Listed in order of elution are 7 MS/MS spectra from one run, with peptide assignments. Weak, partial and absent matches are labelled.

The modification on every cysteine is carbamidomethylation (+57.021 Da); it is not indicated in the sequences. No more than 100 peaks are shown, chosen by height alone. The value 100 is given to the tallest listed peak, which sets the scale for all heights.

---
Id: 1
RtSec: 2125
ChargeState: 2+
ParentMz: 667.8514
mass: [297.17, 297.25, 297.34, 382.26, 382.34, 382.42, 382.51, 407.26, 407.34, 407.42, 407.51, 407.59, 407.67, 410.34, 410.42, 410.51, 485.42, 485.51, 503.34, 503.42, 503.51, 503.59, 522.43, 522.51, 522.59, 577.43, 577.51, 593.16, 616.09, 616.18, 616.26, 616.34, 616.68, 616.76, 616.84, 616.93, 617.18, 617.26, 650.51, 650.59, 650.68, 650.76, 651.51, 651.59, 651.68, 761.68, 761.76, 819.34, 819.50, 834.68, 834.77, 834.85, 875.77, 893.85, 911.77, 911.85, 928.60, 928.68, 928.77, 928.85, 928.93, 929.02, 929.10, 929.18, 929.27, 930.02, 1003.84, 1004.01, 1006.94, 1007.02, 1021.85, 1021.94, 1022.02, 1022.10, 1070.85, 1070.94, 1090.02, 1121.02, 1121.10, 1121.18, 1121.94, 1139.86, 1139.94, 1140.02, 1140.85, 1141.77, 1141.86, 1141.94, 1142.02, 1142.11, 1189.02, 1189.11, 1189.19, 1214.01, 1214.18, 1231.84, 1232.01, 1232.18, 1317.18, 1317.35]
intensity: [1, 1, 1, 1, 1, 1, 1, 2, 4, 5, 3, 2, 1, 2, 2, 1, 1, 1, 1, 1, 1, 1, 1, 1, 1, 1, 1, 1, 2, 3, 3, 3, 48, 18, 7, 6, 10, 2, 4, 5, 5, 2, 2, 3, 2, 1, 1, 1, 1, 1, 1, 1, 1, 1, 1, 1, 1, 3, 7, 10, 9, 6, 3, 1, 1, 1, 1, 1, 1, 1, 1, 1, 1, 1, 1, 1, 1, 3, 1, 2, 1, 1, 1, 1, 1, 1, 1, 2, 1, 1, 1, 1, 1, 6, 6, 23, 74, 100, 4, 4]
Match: TLVEQNKDPYK
Assignment confidence: 0.90
Alternative assignments: none in contention
Mods: none
Order not shown by the fragments: T1-L2, V3-N6, K7-D8, P9-K11
Peak annotations:
407.42 → y3
650.59 → y5
928.85 → b8
1121.02 → y9

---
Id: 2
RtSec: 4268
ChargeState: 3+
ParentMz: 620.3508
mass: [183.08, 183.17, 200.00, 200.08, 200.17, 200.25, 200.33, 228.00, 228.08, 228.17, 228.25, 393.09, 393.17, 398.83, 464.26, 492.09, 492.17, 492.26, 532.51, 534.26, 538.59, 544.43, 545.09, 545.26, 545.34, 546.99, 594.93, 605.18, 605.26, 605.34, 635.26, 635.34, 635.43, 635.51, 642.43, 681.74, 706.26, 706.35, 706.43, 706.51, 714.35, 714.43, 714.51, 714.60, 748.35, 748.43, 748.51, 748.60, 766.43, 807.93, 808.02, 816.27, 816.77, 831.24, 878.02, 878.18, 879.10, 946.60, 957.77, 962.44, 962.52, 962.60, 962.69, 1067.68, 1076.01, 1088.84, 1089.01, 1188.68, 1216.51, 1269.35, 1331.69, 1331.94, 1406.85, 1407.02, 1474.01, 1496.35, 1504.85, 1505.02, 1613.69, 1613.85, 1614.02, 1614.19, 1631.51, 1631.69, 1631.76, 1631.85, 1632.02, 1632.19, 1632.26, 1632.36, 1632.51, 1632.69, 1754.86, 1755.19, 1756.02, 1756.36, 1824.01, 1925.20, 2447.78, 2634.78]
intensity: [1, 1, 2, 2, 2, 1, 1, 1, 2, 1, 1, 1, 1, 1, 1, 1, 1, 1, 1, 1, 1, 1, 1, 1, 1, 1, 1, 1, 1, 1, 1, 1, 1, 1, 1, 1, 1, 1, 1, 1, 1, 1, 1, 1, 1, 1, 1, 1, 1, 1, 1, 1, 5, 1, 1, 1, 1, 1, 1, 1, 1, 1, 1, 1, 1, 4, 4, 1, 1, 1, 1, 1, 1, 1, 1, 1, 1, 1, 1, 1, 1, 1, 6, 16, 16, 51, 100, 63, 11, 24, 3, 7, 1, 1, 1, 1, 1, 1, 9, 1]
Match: NIPEGTLLHNVELKPGK
Assignment confidence: 0.60
Alternative assignments: none in contention
Peak annotations:
200.08 → a2
816.77 → y15++
1632.02 → y15

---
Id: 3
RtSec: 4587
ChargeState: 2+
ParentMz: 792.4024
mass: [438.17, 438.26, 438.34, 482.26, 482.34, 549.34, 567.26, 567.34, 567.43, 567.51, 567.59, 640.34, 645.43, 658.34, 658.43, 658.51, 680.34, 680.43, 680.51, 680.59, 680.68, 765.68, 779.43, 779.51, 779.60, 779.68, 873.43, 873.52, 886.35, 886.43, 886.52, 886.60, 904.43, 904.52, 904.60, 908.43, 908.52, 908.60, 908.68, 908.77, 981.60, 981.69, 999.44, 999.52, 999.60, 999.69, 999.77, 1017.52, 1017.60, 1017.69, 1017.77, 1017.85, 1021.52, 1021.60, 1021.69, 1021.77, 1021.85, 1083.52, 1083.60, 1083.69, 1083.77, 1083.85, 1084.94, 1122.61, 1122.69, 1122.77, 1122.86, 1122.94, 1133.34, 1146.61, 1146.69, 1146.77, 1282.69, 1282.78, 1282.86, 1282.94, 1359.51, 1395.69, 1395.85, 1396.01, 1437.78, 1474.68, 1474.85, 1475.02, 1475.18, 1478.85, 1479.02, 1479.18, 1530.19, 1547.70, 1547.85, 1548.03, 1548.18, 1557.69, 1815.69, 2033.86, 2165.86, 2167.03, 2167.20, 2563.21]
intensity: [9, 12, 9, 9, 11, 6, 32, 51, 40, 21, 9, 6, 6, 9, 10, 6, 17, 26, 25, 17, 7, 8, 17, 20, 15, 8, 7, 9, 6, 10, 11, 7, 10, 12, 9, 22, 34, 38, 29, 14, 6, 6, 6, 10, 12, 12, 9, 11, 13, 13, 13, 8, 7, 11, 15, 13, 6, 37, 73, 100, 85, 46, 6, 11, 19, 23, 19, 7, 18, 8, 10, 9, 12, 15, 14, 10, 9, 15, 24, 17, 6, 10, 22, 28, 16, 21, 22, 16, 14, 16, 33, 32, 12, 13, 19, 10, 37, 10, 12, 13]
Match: TSLCTLEVIEYQK
Assignment confidence: 0.90
Alternative assignments: none in contention
Mods: only the fixed ones
Order not shown by the fragments: T1-S2, Y11-Q12
Peak annotations:
438.26 → y3
549.34 → y4-H2O
567.34 → y4
658.43 → b6-H2O
680.43 → y5
779.51 → y6
886.52 → b8-H2O
904.52 → b8
908.60 → y7
999.69 → b9-H2O
1017.69 → b9
1021.69 → y8
1122.77 → y9
1146.69 → b10
1282.78 → y10
1395.85 → y11
1437.78 → b12

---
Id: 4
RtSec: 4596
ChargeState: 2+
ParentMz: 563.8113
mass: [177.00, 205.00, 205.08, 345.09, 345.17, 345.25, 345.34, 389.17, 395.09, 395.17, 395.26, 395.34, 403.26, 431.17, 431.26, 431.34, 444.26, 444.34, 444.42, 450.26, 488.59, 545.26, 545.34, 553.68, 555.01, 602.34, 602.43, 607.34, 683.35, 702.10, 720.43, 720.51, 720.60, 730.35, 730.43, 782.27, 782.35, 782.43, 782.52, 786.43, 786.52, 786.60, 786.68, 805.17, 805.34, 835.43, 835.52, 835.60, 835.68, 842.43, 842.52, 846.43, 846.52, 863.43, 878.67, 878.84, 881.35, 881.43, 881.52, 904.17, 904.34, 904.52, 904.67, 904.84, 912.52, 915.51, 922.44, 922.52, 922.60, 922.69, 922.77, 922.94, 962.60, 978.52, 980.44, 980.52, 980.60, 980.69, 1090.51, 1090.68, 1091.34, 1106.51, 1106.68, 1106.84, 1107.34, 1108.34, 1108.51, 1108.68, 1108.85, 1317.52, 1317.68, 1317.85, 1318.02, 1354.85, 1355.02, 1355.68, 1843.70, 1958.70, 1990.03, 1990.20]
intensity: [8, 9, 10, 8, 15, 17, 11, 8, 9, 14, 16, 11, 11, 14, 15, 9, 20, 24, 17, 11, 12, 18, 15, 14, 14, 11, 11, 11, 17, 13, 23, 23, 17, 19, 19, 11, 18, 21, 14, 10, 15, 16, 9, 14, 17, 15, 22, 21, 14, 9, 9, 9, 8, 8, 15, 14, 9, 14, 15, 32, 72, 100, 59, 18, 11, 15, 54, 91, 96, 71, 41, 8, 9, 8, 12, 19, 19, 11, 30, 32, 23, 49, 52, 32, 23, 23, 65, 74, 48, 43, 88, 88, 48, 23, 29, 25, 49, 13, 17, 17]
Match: GFSDYIVVVK
Assignment confidence: 0.90
Alternative assignments: none in contention
Mods: none
Order not shown by the fragments: G1-F2, Y5-I6
Peak annotations:
177.00 → a2
205.08 → b2
345.25 → y3
389.17 → b4-H2O
444.34 → y4
555.01 → prec-H2O++
683.35 → b6
720.51 → y6
782.43 → b7
835.52 → y7
863.43 → b8-H2O
881.52 → b8
922.60 → y8
962.60 → b9-H2O
980.52 → b9

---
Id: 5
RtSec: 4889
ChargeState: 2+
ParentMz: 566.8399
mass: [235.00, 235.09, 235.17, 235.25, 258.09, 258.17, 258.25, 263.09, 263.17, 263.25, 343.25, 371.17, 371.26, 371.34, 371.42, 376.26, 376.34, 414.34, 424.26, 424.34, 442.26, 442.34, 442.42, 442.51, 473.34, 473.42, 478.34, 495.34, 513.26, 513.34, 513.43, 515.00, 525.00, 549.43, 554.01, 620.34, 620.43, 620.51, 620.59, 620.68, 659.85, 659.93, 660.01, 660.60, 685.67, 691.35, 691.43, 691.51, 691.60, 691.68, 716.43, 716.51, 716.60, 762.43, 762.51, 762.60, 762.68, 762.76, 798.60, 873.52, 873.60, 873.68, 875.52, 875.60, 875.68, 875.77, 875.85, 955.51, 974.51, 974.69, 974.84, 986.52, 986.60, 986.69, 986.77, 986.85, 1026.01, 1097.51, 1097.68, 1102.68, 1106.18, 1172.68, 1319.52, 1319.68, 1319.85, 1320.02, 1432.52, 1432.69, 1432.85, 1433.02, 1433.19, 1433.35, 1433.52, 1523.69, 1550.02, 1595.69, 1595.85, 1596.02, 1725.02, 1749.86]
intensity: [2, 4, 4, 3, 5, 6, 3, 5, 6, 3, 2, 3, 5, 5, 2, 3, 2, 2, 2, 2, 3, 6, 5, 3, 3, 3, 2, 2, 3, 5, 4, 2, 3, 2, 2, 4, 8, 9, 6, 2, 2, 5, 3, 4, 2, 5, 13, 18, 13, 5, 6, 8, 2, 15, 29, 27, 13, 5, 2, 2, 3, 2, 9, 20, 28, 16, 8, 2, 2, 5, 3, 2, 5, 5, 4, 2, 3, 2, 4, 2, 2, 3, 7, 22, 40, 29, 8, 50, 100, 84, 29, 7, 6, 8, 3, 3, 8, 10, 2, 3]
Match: TGVIAAFNVIK
Assignment confidence: 0.90
Alternative assignments: none in contention
Mods: none
Order not shown by the fragments: T1-G2, N8-V9
Peak annotations:
258.17 → b3
343.25 → a4
371.26 → b4
414.34 → a5
424.34 → b5-H2O
442.34 → b5
473.34 → y4
495.34 → b6-H2O
513.34 → b6
620.51 → y5
660.60 → b7
691.51 → y6
762.51 → y7
873.60 → b9
875.68 → y8
974.69 → y9
986.60 → b10

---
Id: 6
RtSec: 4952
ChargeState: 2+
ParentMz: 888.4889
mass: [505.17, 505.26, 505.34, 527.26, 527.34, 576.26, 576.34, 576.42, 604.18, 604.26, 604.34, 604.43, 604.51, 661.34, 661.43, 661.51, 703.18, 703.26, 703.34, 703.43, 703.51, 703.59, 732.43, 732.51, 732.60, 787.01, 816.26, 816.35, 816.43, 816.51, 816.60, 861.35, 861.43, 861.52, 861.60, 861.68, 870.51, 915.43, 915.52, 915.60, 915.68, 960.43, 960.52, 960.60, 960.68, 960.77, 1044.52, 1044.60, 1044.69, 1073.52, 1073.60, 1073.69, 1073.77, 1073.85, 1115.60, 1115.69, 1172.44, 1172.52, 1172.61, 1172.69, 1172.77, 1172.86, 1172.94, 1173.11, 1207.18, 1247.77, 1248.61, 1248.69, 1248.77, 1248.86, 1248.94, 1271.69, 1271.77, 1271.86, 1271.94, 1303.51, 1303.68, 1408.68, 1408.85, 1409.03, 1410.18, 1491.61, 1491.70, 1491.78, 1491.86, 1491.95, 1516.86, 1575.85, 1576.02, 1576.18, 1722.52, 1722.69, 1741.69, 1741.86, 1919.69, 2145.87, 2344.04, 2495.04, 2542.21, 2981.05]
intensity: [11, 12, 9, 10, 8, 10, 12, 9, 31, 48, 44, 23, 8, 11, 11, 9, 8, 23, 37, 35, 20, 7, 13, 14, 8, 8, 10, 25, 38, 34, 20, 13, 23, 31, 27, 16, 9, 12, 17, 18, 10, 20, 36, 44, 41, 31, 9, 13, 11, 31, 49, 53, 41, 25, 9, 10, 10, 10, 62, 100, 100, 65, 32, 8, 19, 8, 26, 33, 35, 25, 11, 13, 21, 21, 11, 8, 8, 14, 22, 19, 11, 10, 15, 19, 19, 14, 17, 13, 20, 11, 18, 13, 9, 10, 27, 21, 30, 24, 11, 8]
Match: GFYHVVIVEATTQAIK
Assignment confidence: 0.99
Alternative assignments: none in contention
Mods: none
Order not shown by the fragments: G1-Y3, T11-A14, I15-K16
Peak annotations:
505.26 → b4
576.34 → a5
604.26 → b5
661.43 → y6
703.34 → b6
732.51 → y7
816.43 → b7
861.52 → y8
915.60 → b8
960.60 → y9
1044.60 → b9
1073.69 → y10
1115.69 → b10
1172.77 → y11
1271.86 → y12
1408.85 → y13
1516.86 → b14

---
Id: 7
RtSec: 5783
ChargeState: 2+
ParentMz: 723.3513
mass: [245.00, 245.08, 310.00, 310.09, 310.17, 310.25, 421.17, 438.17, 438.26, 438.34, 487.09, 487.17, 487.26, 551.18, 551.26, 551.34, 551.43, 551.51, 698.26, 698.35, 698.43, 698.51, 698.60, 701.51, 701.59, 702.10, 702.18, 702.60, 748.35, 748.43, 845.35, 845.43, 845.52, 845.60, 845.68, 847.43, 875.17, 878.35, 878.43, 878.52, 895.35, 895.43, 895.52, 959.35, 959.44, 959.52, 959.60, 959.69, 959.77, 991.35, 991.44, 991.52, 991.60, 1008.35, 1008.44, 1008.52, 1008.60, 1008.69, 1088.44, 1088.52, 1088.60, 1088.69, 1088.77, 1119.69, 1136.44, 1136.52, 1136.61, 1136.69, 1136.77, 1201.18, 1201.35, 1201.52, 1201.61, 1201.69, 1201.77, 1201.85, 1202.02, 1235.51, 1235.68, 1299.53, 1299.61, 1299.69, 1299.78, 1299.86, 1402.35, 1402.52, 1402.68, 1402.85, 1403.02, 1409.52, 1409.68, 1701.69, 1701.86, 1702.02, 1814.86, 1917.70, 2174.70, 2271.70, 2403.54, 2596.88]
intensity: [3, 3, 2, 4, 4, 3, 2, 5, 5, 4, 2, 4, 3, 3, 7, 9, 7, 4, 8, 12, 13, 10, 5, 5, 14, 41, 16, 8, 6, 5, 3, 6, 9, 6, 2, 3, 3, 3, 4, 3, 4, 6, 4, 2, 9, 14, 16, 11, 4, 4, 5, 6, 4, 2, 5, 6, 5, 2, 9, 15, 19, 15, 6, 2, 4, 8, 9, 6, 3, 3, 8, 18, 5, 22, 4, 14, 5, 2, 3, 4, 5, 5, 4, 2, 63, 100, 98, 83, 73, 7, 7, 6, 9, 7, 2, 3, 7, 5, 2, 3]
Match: DEIENFFLQYK
Assignment confidence: 0.90
Alternative assignments: none in contention
Mods: none
Order not shown by the fragments: D1-E2
Peak annotations:
245.00 → b2
310.09 → y2
421.17 → y3-NH3
438.26 → y3
487.17 → b4
551.34 → y4
698.43 → y5
748.35 → b6
845.52 → y6
878.43 → b7-NH3
895.43 → b7
959.60 → y7
991.52 → b8-NH3
1008.52 → b8
1088.60 → y8
1119.69 → b9-NH3
1136.61 → b9
1201.69 → y9
1299.69 → b10

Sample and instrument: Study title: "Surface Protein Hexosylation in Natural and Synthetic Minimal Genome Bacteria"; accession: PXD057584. Species listed for the study: Mycoplasmoides genitalium G37 and Mycoplasma mycoides subsp. capri str. GM12. Stationary-phase cells grown in SP4 with maltose, PBS-washed, osmotically lysed, membranes pelleted at 36,000 x g; Rapigest, reduction/alkylation, trypsin/Lys-C digest, C18 cleanup; nanoLC C18 on Orbitrap Velos Pro, top-18 CID DDA. Sample details: strain: JCVI-Syn3A; material: membrane-enriched cell fraction; genotype: synthetic minimal genome; medium: SP4 medium with 3 mg/mL maltose; time: stationary phase; extract: trypsin/Lys-C digest, C18 cleanup. The peptides result from digestion with trypsin. The peptides were measured on LTQ Orbitrap Velos Pro. MS2 resolution: low (0.5 m/z tolerance).